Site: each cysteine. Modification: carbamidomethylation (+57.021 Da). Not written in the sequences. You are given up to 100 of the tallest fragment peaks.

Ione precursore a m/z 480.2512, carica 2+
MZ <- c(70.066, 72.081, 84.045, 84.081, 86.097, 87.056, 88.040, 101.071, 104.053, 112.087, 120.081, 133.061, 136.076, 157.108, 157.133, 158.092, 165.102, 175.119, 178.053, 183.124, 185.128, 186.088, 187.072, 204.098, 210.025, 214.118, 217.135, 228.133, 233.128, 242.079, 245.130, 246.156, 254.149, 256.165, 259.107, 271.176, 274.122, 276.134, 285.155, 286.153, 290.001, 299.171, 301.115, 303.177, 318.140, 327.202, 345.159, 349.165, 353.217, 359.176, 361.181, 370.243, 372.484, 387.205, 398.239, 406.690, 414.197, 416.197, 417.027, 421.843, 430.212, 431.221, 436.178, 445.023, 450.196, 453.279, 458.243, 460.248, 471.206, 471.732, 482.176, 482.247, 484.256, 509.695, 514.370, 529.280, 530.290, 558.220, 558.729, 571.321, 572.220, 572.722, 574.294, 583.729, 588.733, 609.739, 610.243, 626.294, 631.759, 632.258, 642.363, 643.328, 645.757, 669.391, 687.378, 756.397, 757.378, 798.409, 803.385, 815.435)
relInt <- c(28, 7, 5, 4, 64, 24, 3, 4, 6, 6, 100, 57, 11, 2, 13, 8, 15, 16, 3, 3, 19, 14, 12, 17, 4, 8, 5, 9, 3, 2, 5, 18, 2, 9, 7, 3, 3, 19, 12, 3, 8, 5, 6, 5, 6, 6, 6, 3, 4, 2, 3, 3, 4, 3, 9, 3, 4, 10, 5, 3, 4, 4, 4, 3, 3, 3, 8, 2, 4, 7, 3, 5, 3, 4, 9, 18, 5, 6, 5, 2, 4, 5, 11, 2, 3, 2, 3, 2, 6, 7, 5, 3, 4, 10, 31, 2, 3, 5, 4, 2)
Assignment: IAAAAMINAN - 99%
PTMs: none | Chemical formula: C40H70N12O13S | Calculated mass: 958.4906 Da | Error: -2.9 ppm | Intensity explained: 39% | Bonds covered: 8 of 9 | Protein match: Allophycocyanin subunit beta-18 (apcF, P74551) | Organism: Synechocystis sp.
Peak assignments:
Imm-L/I	86.097
Imm-N	87.056
Imm-M	104.053
y1	133.061
a2	157.133
b2	185.128
y2-18	186.088
y2-17	187.072
y2	204.098
internal AAA	214.118
b3	256.165
internal AAM	274.122
internal AAAA	285.155
internal INA	299.171
y3-17	301.115
y3	318.140
b4	327.202
internal AAAM	345.159
internal MIN	359.176
a5	370.243
internal AAMI	387.205
b5	398.239
y4-17	414.197
internal AMIN	430.212
y4	431.221
b6	529.280
b7	642.363

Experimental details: Taxonomy: Synechocystis sp. PCC 6803 substr. GT-S. Conditions of this sample: treatment: BS3 chemical cross-linking. Proteins were proteolysed with trypsin. The instrument used was Q Exactive HF.